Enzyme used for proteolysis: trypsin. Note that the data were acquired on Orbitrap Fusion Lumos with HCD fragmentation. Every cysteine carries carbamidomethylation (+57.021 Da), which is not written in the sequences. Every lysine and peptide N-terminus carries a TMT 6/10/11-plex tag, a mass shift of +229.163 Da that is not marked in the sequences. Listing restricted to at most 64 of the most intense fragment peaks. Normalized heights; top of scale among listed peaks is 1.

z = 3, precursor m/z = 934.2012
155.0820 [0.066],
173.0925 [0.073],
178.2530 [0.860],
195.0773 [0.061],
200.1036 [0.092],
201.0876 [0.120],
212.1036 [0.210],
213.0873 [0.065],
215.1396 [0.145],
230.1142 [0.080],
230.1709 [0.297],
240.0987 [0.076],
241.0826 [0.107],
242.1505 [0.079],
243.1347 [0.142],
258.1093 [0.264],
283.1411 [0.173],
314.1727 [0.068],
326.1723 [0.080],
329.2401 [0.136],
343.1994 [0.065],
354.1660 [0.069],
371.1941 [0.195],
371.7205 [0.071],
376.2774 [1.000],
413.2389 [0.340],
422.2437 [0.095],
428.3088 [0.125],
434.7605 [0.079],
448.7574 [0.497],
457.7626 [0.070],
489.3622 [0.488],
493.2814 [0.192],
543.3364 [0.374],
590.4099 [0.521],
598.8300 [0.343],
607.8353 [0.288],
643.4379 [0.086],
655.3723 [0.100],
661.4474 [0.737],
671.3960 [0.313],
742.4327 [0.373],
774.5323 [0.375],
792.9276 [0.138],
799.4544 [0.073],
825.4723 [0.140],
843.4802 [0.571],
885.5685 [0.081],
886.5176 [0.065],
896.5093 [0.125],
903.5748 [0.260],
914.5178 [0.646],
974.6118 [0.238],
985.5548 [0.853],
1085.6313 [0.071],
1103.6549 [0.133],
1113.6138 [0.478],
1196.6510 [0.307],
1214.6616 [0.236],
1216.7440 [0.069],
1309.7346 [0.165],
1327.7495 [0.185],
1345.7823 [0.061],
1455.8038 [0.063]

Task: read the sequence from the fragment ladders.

Charge 3+ and m/z 934.2012 put the neutral mass of the precursor at 2799.582 Da.

In the y series, reading runs from the C-terminus and begins at water plus a proton (19.018):
y1 376.2774: +357.2596 = K(+229.16)
y2 489.3622: +113.0848 = L/I
y3 590.4099: +101.0477 = T
y4 661.4474: +71.0375 = A
y5 774.5323: +113.0849 = L/I
y6 903.5748: +129.0425 = E
y7 974.6118: +71.0370 = A
y8 1103.6549: +129.0431 = E
y9 1216.7440: +113.0891 = L/I
y10 1345.7823: +129.0383 = E
From the final y ion to the whole peptide (MH+): 1454.81 = unidentified residues

Beginning at a proton (1.007), read the b ions from the N-terminus:
b1 329.2401: +328.2328 = V with the terminal +229.16
b2 428.3088: +99.0687 = V
b3 543.3364: +115.0276 = D
b4 671.3960: +128.0596 = Q
b5 742.4327: +71.0367 = A
b6 843.4802: +101.0475 = T
b7 914.5178: +71.0376 = A
b8 985.5548: +71.0370 = A
b9 1113.6138: +128.0590 = Q
b10 1214.6616: +101.0478 = T
b11 1327.7495: +113.0879 = L/I
b12 1455.8038: +128.0543 = Q

With a calculated mass of 2799.564 Da, VVDQATAAQTIQELEAEIATLK is the matched peptide. The ladders do not distinguish L from I.

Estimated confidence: very high
Annotated peaks: 376.28 [y1] | 489.36 [y2] | 590.41 [y3] | 661.45 [y4] | 774.53 [y5] | 903.57 [y6] | 974.61 [y7] | 1103.65 [y8] | 1216.74 [y9] | 1345.78 [y10] | 329.24 [b1] | 428.31 [b2] | 543.34 [b3] | 671.40 [b4] | 742.43 [b5] | 843.48 [b6] | 914.52 [b7] | 985.55 [b8] | 1113.61 [b9] | 1214.66 [b10] | 1327.75 [b11] | 1455.80 [b12] | 643.44 [y4-H2O] | 885.57 [y6-H2O] | 825.47 [b6-H2O] | 896.51 [b7-H2O] | 1196.65 [b10-H2O] | 1309.73 [b11-H2O] | 886.52 [a7] | 155.08 [int. AT-H2O] | 173.09 [int. AT] | 200.10 [int. QA] | 201.09 [int. EA] | 212.10 [int. QT-H2O] | 215.14 [int. TI] | 230.11 [int. QT] | 240.10 [int. QE-H2O] | 242.15 [int. IQ] | 243.13 [int. EL] | 258.11 [int. QE] | 314.17 [int. LEA] | 343.20 [int. QTI] | 371.19 [int. IQE] | 230.17 [intact tag]